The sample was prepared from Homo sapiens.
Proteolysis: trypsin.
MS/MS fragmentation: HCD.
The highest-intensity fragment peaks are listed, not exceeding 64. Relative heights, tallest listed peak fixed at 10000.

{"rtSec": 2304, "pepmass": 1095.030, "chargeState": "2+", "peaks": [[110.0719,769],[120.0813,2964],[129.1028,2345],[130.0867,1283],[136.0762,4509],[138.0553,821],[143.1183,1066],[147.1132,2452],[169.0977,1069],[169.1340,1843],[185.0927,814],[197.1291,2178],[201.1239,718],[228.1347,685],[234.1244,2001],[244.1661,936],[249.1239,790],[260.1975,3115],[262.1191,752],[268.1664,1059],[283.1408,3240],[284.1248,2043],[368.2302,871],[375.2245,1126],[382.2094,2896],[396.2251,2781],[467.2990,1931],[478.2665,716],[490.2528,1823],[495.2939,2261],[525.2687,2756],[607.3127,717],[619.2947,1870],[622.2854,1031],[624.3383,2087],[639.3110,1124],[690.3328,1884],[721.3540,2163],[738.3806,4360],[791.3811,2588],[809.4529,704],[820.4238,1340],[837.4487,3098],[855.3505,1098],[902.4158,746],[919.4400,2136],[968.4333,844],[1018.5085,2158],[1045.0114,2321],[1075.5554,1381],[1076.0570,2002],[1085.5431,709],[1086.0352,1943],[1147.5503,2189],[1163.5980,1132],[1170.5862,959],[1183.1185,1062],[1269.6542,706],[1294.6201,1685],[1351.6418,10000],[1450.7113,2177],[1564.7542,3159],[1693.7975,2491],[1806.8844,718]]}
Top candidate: VPANLENVGFEVQTAEDDLK selected as M+1
Assignment confidence: 90%
Other contenders: none in contention
Modified residues: none
Elemental formula: C95H150N24O35
Calculated monoisotopic mass: 2187.0695 Da
Backbone bonds with an ion: 19 of 19
Protein: Complement component C6 (C6, P13671)
Location: 232-251
Species: Homo sapiens
Measured neutral mass: 2188.045 Da (M+1 peak)
Fragment annotation: y1 at 147.1132, y2 at 260.1975, y3 at 375.2245, y4 at 490.2528, y5 at 619.2947, y6 at 690.3328, y7 at 791.3811, y8 at 919.4400, y9 at 1018.5085, y10 at 1147.5503, y11 at 1294.6201, y12 at 1351.6418, y13 at 1450.7113, y14 at 1564.7542, y15 at 1693.7975, y16 at 1806.8844, y19++ at 1045.0114, b2 at 197.1291, b3 at 268.1664, b4 at 382.2094, b5 at 495.2939, b6 at 624.3383, b7 at 738.3806, b8 at 837.4487, b11 at 1170.5862, b12 at 1269.6542, y1-H2O at 129.1028, y1-NH3 at 130.0867, y8-NH3 at 902.4158, b5-NH3 at 478.2665, b6-NH3 at 607.3127, b7-NH3 at 721.3540, b8-NH3 at 820.4238, a2 at 169.1340, a5 at 467.2990, a8 at 809.4529, precursor-H2O++ at 1085.5431, precursor-NH3++ at 1086.0352, int PA at 169.0977, int NL at 228.1347, int PAN at 283.1408, int PANL at 396.2251, int PANLE at 525.2687, int PANLEN at 639.3110, F immonium at 120.0813